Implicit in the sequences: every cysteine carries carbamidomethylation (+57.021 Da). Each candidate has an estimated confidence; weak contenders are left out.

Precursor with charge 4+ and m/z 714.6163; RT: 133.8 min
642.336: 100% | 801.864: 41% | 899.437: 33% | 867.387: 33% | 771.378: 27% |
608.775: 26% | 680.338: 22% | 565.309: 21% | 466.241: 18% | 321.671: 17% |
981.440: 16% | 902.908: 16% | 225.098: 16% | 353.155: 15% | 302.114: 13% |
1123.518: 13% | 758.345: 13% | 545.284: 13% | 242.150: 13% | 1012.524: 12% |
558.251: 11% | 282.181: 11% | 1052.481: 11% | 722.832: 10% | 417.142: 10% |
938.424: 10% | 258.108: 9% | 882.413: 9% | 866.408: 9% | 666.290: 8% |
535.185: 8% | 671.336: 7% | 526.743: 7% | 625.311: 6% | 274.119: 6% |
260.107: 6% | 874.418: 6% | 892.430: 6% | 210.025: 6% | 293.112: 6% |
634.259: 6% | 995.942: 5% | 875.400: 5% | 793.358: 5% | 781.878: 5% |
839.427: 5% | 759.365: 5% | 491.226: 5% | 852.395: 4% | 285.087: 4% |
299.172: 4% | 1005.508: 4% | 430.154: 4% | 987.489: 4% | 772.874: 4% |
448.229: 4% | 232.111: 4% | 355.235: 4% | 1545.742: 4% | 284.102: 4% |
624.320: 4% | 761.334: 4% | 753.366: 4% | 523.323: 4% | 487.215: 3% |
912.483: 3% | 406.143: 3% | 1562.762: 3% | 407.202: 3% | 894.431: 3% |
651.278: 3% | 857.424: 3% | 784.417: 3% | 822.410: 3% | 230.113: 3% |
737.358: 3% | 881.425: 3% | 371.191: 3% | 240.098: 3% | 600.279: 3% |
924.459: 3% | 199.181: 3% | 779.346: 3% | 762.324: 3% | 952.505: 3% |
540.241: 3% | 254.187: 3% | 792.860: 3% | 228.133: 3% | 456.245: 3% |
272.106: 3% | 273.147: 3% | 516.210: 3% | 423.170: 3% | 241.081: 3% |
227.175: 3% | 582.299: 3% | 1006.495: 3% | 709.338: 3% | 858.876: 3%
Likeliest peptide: QMYEVQILKDADGAPALLQEPPSWR - secure, 99%
PTMs: none | Chemical formula: C128H199N33O39S | Theoretical neutral mass: 2854.4324 Da | Share of listed intensity explained: 41% | Backbone bonds with an ion: 13 of 24 | Organism: Leishmania tarentolae | Neutral mass: 2854.436 Da | Order not shown by the fragments: Q1-M2, E4-V5, K9-A14, P15-L17, S23-R25
Peaks accounted for: y3+ +SWR 448.229, y4+ +P 545.284, y4++ 273.147, y5+ +P 642.336, y5++ 321.671, y6+ +E 771.378, y7+ +Q 899.437, y8+ +L 1012.524, b2+ +QM 260.107, b3+ +Y 423.170, b5+ +EV 651.278, b6+ +Q 779.346, b7+ +I 892.430, b8+ +L 1005.508, b14+ 1562.762, b14++ 781.878, y5-H2O+ 624.320, y5-NH3+ 625.311, y6-H2O+ 753.366, y7-H2O+ 881.425, y7-NH3+ 882.413, b3-NH3+ 406.143, b4-NH3+ 535.185, b5-NH3+ 634.259, b6-H2O+ 761.334, b6-NH3+ 762.324, b7-H2O+ 874.418, b7-NH3+ 875.400, b8-H2O+ 987.489, b12-NH3++ 709.338, b13-H2O++ 737.358, b14-NH3+ 1545.742, b14-H2O++ 772.874, b16-NH3++ 857.424, a2+ 232.111, int(PAL) 282.181, int(QIL) 355.235, int(LQE) 371.191, int(PALLQ) 523.323
Probable co-eluting peptide: SHQLVDWDAAMSAIDWSHCWRER (4+), giving b2+ 225.098, b3+ 353.155, b4+ 466.241, b5+ 565.309, b6+ 680.338, b8+ 981.440, b9+ 1052.481, b10+ 1123.518

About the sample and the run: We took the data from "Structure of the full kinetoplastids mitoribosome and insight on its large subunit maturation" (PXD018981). Species listed for the study: Leishmania tarentolae and Trypanosoma cruzi cruzi. Protease for the digest: trypsin. Setup: Q Exactive, HCD.